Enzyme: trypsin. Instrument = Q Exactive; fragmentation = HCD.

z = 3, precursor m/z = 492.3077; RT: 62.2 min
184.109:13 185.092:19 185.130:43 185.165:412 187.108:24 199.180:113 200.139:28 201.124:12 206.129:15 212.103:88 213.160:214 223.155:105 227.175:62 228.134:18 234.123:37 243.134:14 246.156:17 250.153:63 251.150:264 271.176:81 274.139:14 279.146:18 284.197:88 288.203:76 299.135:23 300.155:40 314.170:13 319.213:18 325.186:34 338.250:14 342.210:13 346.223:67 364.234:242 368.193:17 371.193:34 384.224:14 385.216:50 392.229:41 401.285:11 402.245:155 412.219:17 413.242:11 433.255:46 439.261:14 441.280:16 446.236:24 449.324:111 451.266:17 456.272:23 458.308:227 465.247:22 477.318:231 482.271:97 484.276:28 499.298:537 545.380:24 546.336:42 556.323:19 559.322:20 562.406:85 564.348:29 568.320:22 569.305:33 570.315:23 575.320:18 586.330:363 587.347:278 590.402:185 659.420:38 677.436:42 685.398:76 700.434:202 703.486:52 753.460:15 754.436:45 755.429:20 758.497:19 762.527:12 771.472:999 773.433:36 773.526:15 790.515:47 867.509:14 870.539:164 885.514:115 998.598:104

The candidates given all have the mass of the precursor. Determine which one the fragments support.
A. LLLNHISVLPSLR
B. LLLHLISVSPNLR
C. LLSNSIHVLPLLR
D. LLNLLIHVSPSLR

Option B, LLLHLISVSPNLR.

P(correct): 0.95
Fragment annotation: 199.180 -> a(2) | 227.175 -> b(2) | 250.153 -> y(4)^2+ | 271.176 -> y(2)-NH3 | 274.139 -> int. SVS | 288.203 -> y(2) | 299.135 -> int. SPN | 325.186 -> int. PNL | 364.234 -> int. LLH | 371.193 -> int. SVSP | 385.216 -> y(3)-NH3 | 402.245 -> y(3) | 412.219 -> int. SPNL | 449.324 -> a(4) | 451.266 -> int. HLIS | 477.318 -> b(4) | 482.271 -> y(4)-NH3 | 499.298 -> y(4) | 559.322 -> y(10)-H2O^2+ | 562.406 -> a(5) | 568.320 -> y(5)-H2O | 569.305 -> y(5)-NH3 | 586.330 -> y(5) | 590.402 -> b(5) | 685.398 -> y(6) | 703.486 -> b(6) | 762.527 -> a(7) | 790.515 -> b(7) | 867.509 -> y(8)-H2O | 885.514 -> y(8) | 998.598 -> y(9)